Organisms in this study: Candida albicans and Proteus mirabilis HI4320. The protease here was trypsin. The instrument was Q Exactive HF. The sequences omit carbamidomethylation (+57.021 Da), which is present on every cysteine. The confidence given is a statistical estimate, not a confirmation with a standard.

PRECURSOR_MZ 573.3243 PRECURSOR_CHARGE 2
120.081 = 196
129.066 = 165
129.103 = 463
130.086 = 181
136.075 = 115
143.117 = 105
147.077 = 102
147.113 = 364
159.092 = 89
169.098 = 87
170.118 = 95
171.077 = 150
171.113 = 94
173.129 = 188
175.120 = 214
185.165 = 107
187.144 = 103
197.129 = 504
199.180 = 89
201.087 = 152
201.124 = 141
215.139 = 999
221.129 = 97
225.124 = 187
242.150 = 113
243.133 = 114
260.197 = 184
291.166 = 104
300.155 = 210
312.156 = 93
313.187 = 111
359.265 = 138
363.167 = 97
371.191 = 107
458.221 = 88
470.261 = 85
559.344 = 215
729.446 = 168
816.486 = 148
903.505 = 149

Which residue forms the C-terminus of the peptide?
K, lysine.

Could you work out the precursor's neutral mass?
The value is 1144.634 Da, the product of (m/z − 1.00728) and 2.

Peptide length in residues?
Length: 11 residues.

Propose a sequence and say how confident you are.
ELSSGLAEVIK (0.99)

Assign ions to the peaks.
129.103 (y1-H2O), 130.086 (y1-NH3), 143.117 (internal GL-CO), 147.113 (y1), 171.113 (internal GL), 173.129 (internal LS-CO), 201.087 (internal AE), 201.124 (internal LS), 215.139 (a2), 225.124 (b2-H2O), 242.150 (internal GLA), 243.133 (b2), 260.197 (y2), 300.155 (internal AEV), 312.156 (b3-H2O), 359.265 (y3), 371.191 (internal GLAE), 559.344 (y5), 729.446 (y7), 816.486 (y8), 903.505 (y9)

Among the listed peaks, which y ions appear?
y1, y2, y3, y5, y7, y8 and y9.

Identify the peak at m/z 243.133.
The ion at m/z 243.133 is b2, corresponding to the first 2 residues (EL), charge 1+.

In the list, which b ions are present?
b2.